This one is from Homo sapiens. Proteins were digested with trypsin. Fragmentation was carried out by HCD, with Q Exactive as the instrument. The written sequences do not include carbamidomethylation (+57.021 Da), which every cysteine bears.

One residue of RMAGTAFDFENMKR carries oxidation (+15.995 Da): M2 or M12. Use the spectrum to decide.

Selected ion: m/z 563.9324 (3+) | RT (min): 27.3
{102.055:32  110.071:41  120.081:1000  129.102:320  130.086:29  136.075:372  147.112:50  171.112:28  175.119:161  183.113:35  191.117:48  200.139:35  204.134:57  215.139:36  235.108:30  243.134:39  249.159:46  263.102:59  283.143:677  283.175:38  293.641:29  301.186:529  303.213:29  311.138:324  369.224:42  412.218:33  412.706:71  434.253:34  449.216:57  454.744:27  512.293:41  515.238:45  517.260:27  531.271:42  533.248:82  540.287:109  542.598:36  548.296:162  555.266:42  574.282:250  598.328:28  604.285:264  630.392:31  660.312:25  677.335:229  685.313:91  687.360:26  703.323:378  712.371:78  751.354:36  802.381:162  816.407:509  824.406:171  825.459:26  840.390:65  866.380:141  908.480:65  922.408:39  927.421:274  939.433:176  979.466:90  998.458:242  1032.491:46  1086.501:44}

It is M2, and not M12, that fits b6+ at 604.285, y5+ at 677.335 and y7+ at 939.433. The modification is placed on M2, which gives RM[Oxidation]AGTAFDFENMKR.

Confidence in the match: 99%
Assigned peaks: imm F 120.081 | b6+ 604.285 | y5+ 677.335 | y7+ 939.433 | y6+ 824.406 | b8-CH4SO+ 802.381 | y4+ 548.296 | y1+ 175.119 | b8+ 866.380 | b6-CH4SO+ 540.287 | y12-NH3++ 685.313 | b5+ 533.248 | y6++ 412.706 | b5-H2O+ 515.238 | y8+ 1086.501 | y4-NH3+ 531.271 | y7-NH3+ 922.408 | b7+ 751.354 | parent-CH4SO+++ 542.598 | y3+ 434.253 | imm E 102.055 | b6-H2O++ 293.641 | y2+ 303.213 | b7-CH4SO+ 687.360 | y5-NH3+ 660.312
Probable second peptide in the scan: FYIEGSEPGK/2 at m/z 563.77, with y1+ 147.112 | y2+ 204.134 | y3+ 301.186 | b2+ 311.138 | y5+ 517.260 | y6+ 574.282 | y7+ 703.323 | y8+ 816.407 | y9+ 979.466